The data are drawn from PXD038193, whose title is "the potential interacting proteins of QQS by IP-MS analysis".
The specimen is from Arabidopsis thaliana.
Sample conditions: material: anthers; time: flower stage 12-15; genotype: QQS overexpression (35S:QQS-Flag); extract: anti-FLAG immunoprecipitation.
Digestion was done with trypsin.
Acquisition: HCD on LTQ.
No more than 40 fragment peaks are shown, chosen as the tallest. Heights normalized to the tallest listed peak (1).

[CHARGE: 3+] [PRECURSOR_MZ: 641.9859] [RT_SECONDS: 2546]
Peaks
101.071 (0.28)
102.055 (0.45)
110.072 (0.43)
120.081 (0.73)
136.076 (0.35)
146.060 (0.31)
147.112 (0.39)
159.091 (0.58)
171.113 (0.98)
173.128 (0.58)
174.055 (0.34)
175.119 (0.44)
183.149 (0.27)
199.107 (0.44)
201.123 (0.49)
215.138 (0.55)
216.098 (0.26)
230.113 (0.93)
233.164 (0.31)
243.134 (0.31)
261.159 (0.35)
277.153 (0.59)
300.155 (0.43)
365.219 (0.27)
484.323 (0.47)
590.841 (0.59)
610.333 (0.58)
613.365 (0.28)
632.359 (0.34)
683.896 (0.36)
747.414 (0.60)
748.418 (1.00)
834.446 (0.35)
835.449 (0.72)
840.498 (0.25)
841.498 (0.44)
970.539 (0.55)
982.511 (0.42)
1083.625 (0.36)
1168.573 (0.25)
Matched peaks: y1 147.112; y3 365.219; b2 243.134; y2-17 201.123; a1 102.055; a2 215.138; immonium Q 101.071; immonium F 120.081
Proposed peptides: {"ELLNSC[+57.0215]GDLSQTQIFAK": "60%"}
Measured neutral mass: 1922.936 Da